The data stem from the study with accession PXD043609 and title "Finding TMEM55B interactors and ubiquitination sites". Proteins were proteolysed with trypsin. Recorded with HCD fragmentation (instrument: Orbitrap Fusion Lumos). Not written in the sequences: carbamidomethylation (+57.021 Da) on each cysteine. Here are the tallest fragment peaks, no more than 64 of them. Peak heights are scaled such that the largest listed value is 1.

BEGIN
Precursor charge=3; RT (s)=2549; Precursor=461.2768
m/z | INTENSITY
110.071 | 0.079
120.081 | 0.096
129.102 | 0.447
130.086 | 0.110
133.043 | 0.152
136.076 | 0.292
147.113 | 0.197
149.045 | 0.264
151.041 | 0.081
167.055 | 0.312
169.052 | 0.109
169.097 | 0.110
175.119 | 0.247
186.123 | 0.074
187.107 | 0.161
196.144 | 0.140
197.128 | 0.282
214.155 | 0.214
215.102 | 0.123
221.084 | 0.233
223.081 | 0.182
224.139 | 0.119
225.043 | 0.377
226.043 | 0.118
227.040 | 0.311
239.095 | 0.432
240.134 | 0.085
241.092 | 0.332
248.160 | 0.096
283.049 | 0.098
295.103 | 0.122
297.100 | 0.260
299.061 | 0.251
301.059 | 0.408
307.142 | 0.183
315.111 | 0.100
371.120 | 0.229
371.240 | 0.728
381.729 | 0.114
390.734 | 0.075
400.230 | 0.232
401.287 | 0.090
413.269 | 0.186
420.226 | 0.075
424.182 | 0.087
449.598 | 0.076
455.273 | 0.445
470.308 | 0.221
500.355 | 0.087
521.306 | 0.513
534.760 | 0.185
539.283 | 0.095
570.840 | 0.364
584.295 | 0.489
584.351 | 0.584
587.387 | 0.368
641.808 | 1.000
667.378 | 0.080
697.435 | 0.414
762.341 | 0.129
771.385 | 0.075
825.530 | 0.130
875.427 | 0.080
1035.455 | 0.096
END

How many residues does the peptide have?
The peptide has 12 residues.

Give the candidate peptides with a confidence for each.
QLVSEKLNVPVR [confident]

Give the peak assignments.
175.119 y1 | 186.123 y3++ | 214.155 a2 | 224.139 b2-H2O | 371.240 y3 | 390.734 b7-H2O++ | 413.269 y7++ | 455.273 precursor-H2O+++ | 470.308 y4 | 521.306 y9++ | 539.283 b5-H2O | 570.840 y10++ | 584.351 y5 | 667.378 b6-H2O | 697.435 y6 | 825.530 y7